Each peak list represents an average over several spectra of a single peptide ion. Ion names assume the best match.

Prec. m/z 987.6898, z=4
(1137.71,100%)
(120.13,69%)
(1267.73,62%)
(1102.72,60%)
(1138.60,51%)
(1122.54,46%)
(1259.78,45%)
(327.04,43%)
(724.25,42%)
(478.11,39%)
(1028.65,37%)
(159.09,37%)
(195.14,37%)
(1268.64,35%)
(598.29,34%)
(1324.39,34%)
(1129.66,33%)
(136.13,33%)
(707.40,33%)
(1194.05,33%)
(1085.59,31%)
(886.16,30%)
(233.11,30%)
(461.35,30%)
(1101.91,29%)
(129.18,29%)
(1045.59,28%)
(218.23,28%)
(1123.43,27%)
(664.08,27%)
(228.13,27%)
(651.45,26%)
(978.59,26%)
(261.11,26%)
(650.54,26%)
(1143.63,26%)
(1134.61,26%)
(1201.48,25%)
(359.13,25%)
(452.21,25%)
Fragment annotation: 218.23 [y2 +AK]; 461.35 [y5 +GAD]; 598.29 [y6 +H]; 1028.65 [y10]; 1143.63 [y11 +D]; 1324.39 [y24^2+]; 724.25 [b6]; 1201.48 [b10]; 129.18 [y1-H2O]; 978.59 [b17-H2O^2+]; 707.40 [b6-NH3 or b12^2+]; 1102.72 [y20^2+ or b19^2+]; 120.13 [imm(F)]; 136.13 [imm(Y)]
Likeliest peptide: YENM(ox)GLSM(ox)QDVLFLANDDN(deam)IGHFFDSTLEHGADAK
Match confidence: possible
Alternative assignments: YENM(ox)GLSM(ox)QDVLFLAN(deam)DDNIGHFFDSTLEHGADAK, unlikely; YENM(ox)GLSM(ox)Q(deam)DVLFLANDDNIGHFFDSTLEHGADAK, unlikely; YEN(deam)M(ox)GLSM(ox)QDVLFLANDDNIGHFFDSTLEHGADAK, unlikely
Localization is not certain.

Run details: The sample analysed here came from Zea mays. The fragmentation method was HCD. Expect fragment mass errors of up to 0.5 m/z.